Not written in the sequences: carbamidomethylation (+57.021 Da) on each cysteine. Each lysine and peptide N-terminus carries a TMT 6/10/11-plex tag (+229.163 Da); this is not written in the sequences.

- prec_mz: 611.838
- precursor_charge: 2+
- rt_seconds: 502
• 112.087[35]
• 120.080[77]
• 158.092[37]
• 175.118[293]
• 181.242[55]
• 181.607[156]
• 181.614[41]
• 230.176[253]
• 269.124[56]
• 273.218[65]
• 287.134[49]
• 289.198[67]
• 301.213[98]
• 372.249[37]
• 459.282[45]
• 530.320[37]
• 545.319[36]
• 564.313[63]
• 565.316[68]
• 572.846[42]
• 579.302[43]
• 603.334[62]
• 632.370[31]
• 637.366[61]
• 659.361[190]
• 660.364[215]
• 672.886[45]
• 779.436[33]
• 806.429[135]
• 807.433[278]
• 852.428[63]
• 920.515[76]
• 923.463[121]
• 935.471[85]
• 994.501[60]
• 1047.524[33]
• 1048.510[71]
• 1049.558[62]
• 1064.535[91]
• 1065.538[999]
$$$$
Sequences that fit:
1. AASAEFIER, very high
Mods: only the fixed ones
Molecular formula: C51[13C]4H88N13[15N]O17
Share of listed intensity explained: 28%
Protein match: Glycine betaine-binding protein YehZ (yehZ, P33362)
Species: Escherichia coli
Observed mass: 1221.661 Da
Residues whose order the peaks leave open: I7-E8
What each peak is: 175.118 [y1+ +R]; 564.313 [y4+ +FIE]; 301.213 [b1+ +A]; 372.249 [b2+ +A]; 459.282 [b3+ +S]; 530.320 [b4+ +A]; 659.361 [b5+ +E]; 806.429 [b6+ +F]; 158.092 [y1-NH3+]; 287.134 [y2-NH3+]; 273.218 [a1+]; 603.334 [precursor-NH3++]; 112.087 [imm(R-NH3)]; 120.080 [imm(F)]

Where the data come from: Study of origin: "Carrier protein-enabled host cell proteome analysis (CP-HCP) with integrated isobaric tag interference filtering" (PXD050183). The sample originates from Escherichia coli. The digestion used trypsin. Tandem mass spectra were obtained on Orbitrap Fusion by means of HCD fragmentation.